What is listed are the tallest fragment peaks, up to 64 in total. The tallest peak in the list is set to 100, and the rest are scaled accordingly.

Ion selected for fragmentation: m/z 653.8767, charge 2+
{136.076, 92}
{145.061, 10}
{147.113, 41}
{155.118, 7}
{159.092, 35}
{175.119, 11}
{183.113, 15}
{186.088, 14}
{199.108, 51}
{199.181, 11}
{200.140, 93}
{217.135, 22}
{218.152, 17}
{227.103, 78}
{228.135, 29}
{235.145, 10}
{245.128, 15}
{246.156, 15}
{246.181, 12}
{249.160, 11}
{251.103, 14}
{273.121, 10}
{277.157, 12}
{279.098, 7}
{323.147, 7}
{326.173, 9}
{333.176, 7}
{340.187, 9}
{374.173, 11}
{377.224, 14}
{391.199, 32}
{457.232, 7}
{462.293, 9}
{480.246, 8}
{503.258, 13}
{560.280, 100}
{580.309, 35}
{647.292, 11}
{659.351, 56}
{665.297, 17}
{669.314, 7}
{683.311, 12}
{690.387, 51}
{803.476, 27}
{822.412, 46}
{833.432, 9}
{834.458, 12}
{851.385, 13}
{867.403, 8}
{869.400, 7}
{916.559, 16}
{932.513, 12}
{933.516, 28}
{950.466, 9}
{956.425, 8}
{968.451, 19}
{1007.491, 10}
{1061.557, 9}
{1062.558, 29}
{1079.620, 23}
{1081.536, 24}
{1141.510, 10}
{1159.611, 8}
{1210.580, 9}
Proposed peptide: NLYILPMTTIK - 99%
Intensity explained: 31%
Bond coverage: 6 of 10
Stretches of unproven order: N1-L2, P6-M7, T8-I10
Assignments:
imm(Y): 136.076
y1: 147.113
a2: 200.140
b2: 228.135
b3-NH3: 374.173
b3: 391.199
y4: 462.293
y6: 690.387
y7: 803.476
y8: 916.559
y9: 1079.620

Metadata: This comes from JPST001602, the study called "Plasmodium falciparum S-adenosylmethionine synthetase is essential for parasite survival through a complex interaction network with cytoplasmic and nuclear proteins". The sample: organism: Plasmodium falciparum; strain: NF54; extract: streptavidin pull-down of biotinylated proteins; method: nanoLC-MS/MS Orbitrap Exploris 480 DDA positive mode. The proteins had been digested by trypsin. Peptides were fragmented with HCD.